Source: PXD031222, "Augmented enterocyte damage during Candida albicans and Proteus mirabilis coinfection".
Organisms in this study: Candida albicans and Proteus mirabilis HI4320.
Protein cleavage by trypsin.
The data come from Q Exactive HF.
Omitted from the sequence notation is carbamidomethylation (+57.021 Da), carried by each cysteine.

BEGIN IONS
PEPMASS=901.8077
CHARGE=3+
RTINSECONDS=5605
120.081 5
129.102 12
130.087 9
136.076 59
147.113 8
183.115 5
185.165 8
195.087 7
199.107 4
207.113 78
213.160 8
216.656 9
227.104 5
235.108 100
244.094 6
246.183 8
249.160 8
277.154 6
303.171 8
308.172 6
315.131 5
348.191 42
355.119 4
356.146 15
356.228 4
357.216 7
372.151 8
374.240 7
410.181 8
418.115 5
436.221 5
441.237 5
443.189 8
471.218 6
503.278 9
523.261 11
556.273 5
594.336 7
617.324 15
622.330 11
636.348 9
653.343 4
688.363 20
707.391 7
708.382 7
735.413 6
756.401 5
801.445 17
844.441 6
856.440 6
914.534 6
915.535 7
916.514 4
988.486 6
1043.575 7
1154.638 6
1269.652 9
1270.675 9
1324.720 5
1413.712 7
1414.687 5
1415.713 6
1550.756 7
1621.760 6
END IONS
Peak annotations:
m/z 147.113: y1 +K
m/z 246.183: y2 +V
m/z 374.240: y3 +Q
m/z 503.278: y4 +E
m/z 617.324: y5 +N
m/z 688.363: y6 +A
m/z 801.445: y7 +L
m/z 914.534: y8 +I
m/z 1043.575: y9 +E
m/z 1269.652: y11 +PE
m/z 1413.712: y13 +GS
m/z 1550.756: y14 +H
m/z 235.108: b2 +AY
m/z 348.191: b3 +I
m/z 856.440: b8
m/z 129.102: y1-H2O
m/z 130.087: y1-NH3
m/z 356.228: y3-H2O
m/z 357.216: y3-NH3
m/z 207.113: a2
m/z 185.165: IV-CO internal
m/z 195.087: GH internal
m/z 199.107: PE-CO internal
m/z 213.160: IV internal
m/z 227.104: PE internal
m/z 244.094: NE internal
m/z 249.160: YI-CO internal
m/z 277.154: YI internal
m/z 308.172: GHL internal
m/z 315.131: ANE internal
m/z 356.146: PEE internal
m/z 372.151: NEQ internal
m/z 410.181: SQGH internal
m/z 443.189: ANEQ internal
m/z 471.218: NEQV internal
m/z 136.076: Y immonium
Peptide candidates:
- AYIVSQGHLIAHGSPEEILANEQVK - firm
Modifications: none
Calculated mass: 2702.4028 Da
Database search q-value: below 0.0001
Protein: Lipopolysaccharide export system ATP-binding protein LptB (PMI3649, B4EXJ9)
Residues: 207-231
Organism: Proteus mirabilis